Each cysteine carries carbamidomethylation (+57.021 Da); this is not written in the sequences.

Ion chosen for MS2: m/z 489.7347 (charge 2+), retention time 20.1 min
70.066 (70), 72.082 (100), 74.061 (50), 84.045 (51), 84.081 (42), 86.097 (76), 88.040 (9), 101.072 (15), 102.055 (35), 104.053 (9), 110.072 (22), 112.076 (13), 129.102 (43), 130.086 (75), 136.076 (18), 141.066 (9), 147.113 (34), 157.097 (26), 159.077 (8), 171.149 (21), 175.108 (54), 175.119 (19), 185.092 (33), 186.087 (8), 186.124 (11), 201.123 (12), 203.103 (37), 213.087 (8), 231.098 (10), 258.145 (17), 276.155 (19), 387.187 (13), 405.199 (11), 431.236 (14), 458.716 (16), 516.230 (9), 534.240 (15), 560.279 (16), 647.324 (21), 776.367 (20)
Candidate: TTEIEEEK
Reliability: almost certain, 99%
Elemental formula: C40H67N9O19
Calculated mass: 977.4553 Da
Bond coverage: 6 of 7
Organism: Sparus aurata
Neutral mass: 977.455 Da
Residues the ladder does not order: none
Annotated peaks:
| m/z | ion |
|---|---|
| 147.113 | y1 |
| 276.155 | y2 |
| 405.199 | y3 |
| 534.240 | y4 |
| 647.324 | y5 |
| 776.367 | y6 |
| 203.103 | b2 |
| 129.102 | y1-H2O |
| 130.086 | y1-NH3 |
| 258.145 | y2-H2O |
| 387.187 | y3-H2O |
| 516.230 | y4-H2O |
| 185.092 | b2-H2O |
| 74.061 | a1 |
| 175.108 | a2 |
| 213.087 | int(TE-H2O) |
| 231.098 | int(TE) |
| 84.045 | E-H2O immonium |
| 84.081 | K-NH3 immonium |
| 86.097 | L/I immonium |
| 102.055 | E immonium |

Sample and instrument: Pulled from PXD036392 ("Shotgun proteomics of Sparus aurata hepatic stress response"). Origin (species): Sparus aurata. Conditions of this sample: material: liver; trial: overcrowding; time: 54 days. The proteins underwent trypsin digestion. The mass spectrometer was Q Exactive.